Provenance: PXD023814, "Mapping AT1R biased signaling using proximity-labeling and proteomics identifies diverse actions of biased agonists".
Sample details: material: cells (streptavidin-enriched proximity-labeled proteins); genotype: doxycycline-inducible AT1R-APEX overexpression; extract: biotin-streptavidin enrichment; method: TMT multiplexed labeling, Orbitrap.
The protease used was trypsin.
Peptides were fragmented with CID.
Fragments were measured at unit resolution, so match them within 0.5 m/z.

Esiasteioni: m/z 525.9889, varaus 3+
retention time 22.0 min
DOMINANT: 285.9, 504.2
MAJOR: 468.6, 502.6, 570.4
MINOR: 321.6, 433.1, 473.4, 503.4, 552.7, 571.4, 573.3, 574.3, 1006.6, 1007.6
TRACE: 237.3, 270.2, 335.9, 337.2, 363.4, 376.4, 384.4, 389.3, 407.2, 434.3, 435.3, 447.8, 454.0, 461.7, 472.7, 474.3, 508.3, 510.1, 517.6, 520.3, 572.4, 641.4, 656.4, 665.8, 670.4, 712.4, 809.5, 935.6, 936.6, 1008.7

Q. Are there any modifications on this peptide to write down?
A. Yes. Reportable: a TMT 6/10/11-plex tag on the N-terminus and a TMT 6/10/11-plex tag on K11.

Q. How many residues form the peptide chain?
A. The peptide is 11 residues long.

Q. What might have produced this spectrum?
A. [TMT6plex]-ETLPPPAAPPK[TMT6plex] [0.99]

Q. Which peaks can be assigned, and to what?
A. 376.4 -> y1, 473.4 -> y2, 237.3 -> y2 2+, 570.4 -> y3, 285.9 -> y3 2+, 641.4 -> y4, 712.4 -> y5, 809.5 -> y6, 454.0 -> y7 2+, 502.6 -> y8 2+, 573.3 -> b3, 670.4 -> b4, 384.4 -> b5 2+, 935.6 -> b7, 468.6 -> b7 2+, 1006.6 -> b8, 504.2 -> b8 2+, 474.3 -> y2 isotope, 571.4 -> y3 isotope, 574.3 -> b3 isotope, 936.6 -> b7 isotope, 1007.6 -> b8 isotope